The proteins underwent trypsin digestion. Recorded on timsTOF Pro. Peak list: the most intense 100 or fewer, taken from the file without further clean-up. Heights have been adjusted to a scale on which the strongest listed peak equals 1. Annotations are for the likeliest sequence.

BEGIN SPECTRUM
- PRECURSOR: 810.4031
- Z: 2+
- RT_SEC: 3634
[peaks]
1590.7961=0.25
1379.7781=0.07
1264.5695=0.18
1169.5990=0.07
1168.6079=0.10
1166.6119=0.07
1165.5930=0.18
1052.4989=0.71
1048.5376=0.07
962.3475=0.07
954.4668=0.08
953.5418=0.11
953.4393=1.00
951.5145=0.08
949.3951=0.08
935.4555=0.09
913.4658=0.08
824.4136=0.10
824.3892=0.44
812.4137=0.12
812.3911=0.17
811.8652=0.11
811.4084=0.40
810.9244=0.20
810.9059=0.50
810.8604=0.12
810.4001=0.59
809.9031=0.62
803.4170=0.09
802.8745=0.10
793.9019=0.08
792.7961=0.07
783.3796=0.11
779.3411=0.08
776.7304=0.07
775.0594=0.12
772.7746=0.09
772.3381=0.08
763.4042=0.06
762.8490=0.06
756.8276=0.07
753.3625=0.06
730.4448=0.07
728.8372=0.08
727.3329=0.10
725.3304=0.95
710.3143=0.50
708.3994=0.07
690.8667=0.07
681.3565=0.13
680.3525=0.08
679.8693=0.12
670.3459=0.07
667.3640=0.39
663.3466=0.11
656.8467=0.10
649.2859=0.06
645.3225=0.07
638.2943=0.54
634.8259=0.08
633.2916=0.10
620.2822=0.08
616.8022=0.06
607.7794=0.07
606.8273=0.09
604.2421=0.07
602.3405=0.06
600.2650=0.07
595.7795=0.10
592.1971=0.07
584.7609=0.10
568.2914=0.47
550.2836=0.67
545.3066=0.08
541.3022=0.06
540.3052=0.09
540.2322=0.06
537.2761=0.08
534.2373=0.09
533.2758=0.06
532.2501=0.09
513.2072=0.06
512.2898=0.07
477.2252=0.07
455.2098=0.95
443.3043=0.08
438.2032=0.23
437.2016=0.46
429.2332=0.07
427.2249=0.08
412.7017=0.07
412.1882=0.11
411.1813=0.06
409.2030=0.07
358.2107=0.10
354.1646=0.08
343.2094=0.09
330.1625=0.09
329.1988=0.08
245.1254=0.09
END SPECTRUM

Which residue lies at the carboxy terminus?
Residue: arginine (R).

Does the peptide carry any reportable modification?
Yes (cyclisation to pyroglutamate on the N-terminus).

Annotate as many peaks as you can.
354.1646 → b3
412.7017 → y7^2
437.2016 → b4-H2O
438.2032 → b4-H2O 13C
455.2098 → b4
477.2252 → y8^2
550.2836 → b5-H2O
568.2914 → b5
620.2822 → y5-H2O
638.2943 → y5
667.3640 → b6
681.3565 → y12-H2O^2
725.3304 → y6
810.4001 → prec^2
810.9059 → prec^2 13C
811.4084 → prec^2 13C2
824.3892 → y7
953.4393 → y8
1052.4989 → y9
1165.5930 → y10

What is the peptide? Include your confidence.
{"[Gln->pyro-Glu]-QELTLVEVSPHNDR": 0.99}

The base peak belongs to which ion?
m/z 953.4393 is assigned as y8, that is, the last 8 residues (EVSPHNDR), charge 1+.

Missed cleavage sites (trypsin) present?
Count: 0.

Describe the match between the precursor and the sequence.
Theory gives m/z 810.4048; the error is then -2.1 ppm.

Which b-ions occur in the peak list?
b3, b4, b5 and b6.